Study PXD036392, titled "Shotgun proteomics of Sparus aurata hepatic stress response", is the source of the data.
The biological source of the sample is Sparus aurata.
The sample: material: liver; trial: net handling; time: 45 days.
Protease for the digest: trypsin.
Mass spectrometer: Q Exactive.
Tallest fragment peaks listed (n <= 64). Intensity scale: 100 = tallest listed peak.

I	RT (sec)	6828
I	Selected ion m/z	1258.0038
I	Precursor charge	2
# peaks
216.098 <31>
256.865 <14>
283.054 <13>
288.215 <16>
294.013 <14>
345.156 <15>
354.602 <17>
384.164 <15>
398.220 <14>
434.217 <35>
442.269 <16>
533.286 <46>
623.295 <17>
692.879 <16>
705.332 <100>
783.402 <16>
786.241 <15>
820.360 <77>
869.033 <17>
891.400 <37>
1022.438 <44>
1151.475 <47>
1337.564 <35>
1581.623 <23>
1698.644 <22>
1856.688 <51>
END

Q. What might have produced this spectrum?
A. SQWGTVC(+57.02)DDEWEMAN(+0.98)GDVVC(+57.02)R
Certainty: firm
Other possibilities: none

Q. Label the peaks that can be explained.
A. 434.217 y3, 533.286 y4, 705.332 y6, 820.360 y7, 891.400 y8, 1022.438 y9, 1151.475 y10, 1337.564 y11, 1581.623 y13, 1856.688 y15, 216.098 b2, 384.164 b3-H2O, 345.156 int WGT

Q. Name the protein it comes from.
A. Soluble scavenger receptor cysteine-rich domain-containing protein SSC5D (LOC115573554, A0A671VY82), residues 865 to 885.

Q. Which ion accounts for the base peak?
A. m/z 705.332, ion y6, the last 6 residues (GDVVCR), charge 1+.